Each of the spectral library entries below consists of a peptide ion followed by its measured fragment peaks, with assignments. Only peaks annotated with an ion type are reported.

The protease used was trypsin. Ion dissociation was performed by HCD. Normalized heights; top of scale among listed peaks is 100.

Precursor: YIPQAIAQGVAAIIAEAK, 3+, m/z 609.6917
101.071	14	immonium Q
115.087	15	int AA-CO
129.102	26	y1-H2O
130.086	5	y1-NH3
136.076	83	immonium Y
143.082	5	int AA
147.113	11	y1
157.097	4	int GV
157.134	13	int AI-CO
171.113	3	int VA
183.077	4	int AE-H2O
185.128	13	int AI
186.087	3	int QG
198.124	6	int PQ-CO
199.181	6	int II-CO
200.103	14	int QA
200.139	4	y2-H2O
201.087	5	int AE
211.144	3	int IP
218.150	29	y2
226.119	41	int PQ
227.175	4	int II
228.134	4	int GVA
249.160	100	a2
256.166	12	int AIA
257.124	6	int AQG
272.124	5	int AEA
277.155	20	b2
297.156	59	int PQA
298.212	7	int AII
299.172	5	int GVAA
313.187	4	int QAI
314.172	6	int IAE
322.702	3	y6++
329.182	12	y3-H2O
347.192	14	y3
369.250	9	int AAII
385.208	8	int IAEA
410.240	38	int IPQA
418.230	42	y4
427.257	2	int IIAE
481.277	21	int PQAIA
526.809	4	y11-H2O++
531.313	56	y5
545.308	3	a5
573.303	15	b5
644.398	38	y6
686.387	11	b6
715.435	45	y7
757.426	4	b7
775.948	3	y16++
786.471	78	y8
885.548	6	y9
942.555	20	y10
1053.597	4	y11-NH3
1070.621	5	y11
1141.658	10	y12
1254.741	3	y13
1325.778	4	y14
Confidence: 0.90

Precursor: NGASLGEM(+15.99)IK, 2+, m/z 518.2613
102.055	19	immonium E
129.102	100	y1-H2O
130.086	89	y1-NH3
144.077	30	a2
147.113	93	y1
172.072	82	b2
198.088	13	int GAS-H2O
216.098	17	int GAS
225.099	17	b3-H2O
226.083	33	b3-NH3
243.109	48	b3
260.197	15	y2
312.131	13	b4-H2O
313.114	16	b4-NH3
334.108	18	int GEM(+15.99)
343.234	12	y3-CH4SO
407.232	17	y3
447.193	10	int LGEM(+15.99)
529.299	52	y5-CH4SO
593.298	96	y5
642.385	27	y6-CH4SO
706.383	29	y6
729.415	70	y7-CH4SO
793.415	54	y7
864.452	15	y8
921.472	10	y9
Confidence: 0.99

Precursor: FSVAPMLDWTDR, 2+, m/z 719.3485
104.053	2	immonium M
120.081	30	immonium F
141.102	3	int AP-CO
143.118	2	int VA-CO
159.092	1	immonium W
159.113	4	int SV-CO
169.097	2	int AP
171.112	1	int VA
175.119	19	y1
187.108	5	int SV
201.106	8	int PM-CO
207.113	12	a2
217.097	14	b2-H2O
229.101	8	int PM
235.108	22	b2
258.145	6	int SVA
288.134	1	int WT
290.147	1	y2
300.138	1	int APM
306.181	1	a3
316.166	44	b3-H2O
334.176	8	b3
342.184	3	int PML
377.219	2	a4
387.204	1	b4-H2O
391.193	3	y3
405.213	3	b4
457.212	5	int PMLD
517.242	15	y8++
552.761	1	y9++
560.247	1	y4-NH3
577.273	27	y4
615.296	1	b6-H2O
692.300	12	y5
805.384	18	y6
936.425	13	y7
1015.468	2	y8-H2O
1016.455	3	y8-NH3
1033.478	100	y8
1087.486	1	y9-NH3
1104.514	24	y9
1203.582	7	y10
1290.623	3	y11
Confidence: 0.99